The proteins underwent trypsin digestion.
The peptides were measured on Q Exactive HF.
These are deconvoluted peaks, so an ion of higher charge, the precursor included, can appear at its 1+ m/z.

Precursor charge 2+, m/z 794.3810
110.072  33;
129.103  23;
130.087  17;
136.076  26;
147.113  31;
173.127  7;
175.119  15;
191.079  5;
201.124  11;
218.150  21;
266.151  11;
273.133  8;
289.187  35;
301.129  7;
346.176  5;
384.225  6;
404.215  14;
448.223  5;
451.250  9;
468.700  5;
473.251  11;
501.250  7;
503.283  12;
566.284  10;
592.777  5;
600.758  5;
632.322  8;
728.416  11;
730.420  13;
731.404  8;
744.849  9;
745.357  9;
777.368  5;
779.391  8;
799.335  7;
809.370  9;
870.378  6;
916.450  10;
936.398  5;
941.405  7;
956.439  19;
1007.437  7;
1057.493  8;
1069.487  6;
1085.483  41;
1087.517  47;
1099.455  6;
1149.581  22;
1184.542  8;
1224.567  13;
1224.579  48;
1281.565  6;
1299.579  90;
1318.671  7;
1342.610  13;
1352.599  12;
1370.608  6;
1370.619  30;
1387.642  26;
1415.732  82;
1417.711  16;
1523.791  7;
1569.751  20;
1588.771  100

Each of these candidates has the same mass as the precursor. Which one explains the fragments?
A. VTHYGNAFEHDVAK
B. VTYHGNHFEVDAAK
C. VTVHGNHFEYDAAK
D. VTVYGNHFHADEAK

B - VTYHGNHFEVDAAK. Matched b and y ions per candidate: 9 for A, 21 for B, 11 for C and 6 for D.

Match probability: 99%
Fragment ions: 147.113 is y1, 218.150 is y2, 289.187 is y3, 404.215 is y4, 503.283 is y5, 632.322 is y6, 779.391 is y7, 916.450 is y8, 1087.517 is y10, 1224.579 is y11, 1387.642 is y12, 744.849 is y13++, 201.124 is b2, 501.250 is b4, 809.370 is b7, 956.439 is b8, 1085.483 is b9, 1184.542 is b10, 592.777 is b10++, 1299.579 is b11, 1370.608 is b12, 129.103 is y1-H2O, 130.087 is y1-NH3, 346.176 is b3-H2O, 1281.565 is b11-H2O, 1352.599 is b12-H2O, 173.127 is a2, 473.251 is a4, 1057.493 is a9, 273.133 is internal YH-CO, 301.129 is internal YH, 110.072 is imm H, 136.076 is imm Y, 745.357 is y13++ iso1